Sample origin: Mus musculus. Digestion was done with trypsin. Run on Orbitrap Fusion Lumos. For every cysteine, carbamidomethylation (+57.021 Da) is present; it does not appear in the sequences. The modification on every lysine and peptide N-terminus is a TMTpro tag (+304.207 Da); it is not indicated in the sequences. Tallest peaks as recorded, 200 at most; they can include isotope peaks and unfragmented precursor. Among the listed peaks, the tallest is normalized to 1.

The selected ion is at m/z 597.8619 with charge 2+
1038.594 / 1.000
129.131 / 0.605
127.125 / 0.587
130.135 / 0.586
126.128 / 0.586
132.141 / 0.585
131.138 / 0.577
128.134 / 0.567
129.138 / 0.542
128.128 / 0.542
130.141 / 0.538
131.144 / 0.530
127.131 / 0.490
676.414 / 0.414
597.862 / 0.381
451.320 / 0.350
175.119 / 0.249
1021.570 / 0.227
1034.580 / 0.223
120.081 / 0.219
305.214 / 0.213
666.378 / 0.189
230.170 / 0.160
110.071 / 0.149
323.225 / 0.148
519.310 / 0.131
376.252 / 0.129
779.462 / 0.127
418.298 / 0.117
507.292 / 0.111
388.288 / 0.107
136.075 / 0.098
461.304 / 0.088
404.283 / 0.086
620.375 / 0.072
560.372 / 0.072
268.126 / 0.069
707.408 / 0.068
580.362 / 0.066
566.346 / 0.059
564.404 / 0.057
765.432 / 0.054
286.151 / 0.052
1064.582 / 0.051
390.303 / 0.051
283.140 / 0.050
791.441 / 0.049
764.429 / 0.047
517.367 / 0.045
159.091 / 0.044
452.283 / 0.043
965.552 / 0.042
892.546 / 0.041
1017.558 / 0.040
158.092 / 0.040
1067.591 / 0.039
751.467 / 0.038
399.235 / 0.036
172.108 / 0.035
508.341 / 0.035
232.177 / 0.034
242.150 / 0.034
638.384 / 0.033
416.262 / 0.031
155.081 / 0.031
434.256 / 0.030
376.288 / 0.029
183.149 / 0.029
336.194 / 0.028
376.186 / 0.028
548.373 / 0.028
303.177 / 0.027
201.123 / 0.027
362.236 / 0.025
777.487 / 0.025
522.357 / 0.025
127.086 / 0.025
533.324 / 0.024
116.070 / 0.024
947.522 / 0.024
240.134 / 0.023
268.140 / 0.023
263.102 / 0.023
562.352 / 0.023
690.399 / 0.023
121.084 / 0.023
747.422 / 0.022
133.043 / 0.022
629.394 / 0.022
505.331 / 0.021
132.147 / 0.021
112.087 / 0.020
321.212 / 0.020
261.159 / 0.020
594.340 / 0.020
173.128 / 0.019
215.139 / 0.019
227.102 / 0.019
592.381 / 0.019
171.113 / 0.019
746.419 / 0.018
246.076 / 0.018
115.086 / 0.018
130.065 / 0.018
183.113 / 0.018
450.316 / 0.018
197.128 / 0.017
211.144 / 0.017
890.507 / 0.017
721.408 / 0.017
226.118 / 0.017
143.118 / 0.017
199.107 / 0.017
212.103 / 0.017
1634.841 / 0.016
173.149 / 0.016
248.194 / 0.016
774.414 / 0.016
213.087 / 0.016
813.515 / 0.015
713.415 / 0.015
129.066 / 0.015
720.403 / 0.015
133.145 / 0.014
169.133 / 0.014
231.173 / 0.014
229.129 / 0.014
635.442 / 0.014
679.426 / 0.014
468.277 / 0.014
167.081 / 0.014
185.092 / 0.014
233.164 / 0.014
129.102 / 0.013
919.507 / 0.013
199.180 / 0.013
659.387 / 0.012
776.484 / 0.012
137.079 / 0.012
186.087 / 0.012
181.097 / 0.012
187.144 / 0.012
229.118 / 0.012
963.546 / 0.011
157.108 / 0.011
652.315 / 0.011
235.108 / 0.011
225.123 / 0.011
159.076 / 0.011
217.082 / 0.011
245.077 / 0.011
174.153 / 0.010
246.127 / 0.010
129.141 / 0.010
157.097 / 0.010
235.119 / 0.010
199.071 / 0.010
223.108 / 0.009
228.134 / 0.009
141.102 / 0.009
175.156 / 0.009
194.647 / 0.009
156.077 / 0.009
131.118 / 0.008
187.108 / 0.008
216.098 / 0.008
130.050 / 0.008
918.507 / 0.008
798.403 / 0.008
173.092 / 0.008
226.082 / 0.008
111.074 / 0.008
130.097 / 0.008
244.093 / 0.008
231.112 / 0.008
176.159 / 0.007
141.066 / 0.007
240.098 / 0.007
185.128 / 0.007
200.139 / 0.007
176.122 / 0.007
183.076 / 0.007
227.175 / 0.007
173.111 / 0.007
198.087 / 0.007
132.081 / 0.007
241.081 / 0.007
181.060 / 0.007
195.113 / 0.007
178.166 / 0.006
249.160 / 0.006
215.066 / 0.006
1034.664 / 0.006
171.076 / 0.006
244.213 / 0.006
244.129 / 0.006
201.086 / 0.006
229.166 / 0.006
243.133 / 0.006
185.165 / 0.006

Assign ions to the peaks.
175.119 y1, 303.177 y2, 416.262 y3, 676.414 y5, 791.441 y6, 404.283 b1, 519.310 b2, 666.378 b3, 779.462 b4, 892.546 b5, 157.108 y1-H2O, 158.092 y1-NH3, 286.151 y2-NH3, 399.235 y3-NH3, 659.387 y5-NH3, 774.414 y6-NH3, 376.288 a1, 638.384 a3, 751.467 a4, 597.862 parent++, 376.186 internal DFI, 112.087 imm. R-NH3, 120.081 imm. F, 305.214 cleaved tag, 126.128 reporter ion, 127.125 reporter ion, 127.131 reporter ion, 128.128 reporter ion, 128.134 reporter ion, 129.131 reporter ion, 129.138 reporter ion, 129.141 reporter ion, 130.135 reporter ion, 130.141 reporter ion, 131.138 reporter ion, 131.144 reporter ion, 132.141 reporter ion, 132.147 reporter ion, 133.145 reporter ion, 121.084 imm. F isotope, 176.122 y1 isotope

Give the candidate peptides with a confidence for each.
1) VDFILQR (prob. 99%)

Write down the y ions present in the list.
y1, y2, y3, y5 and y6.

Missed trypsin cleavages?
Zero missed sites.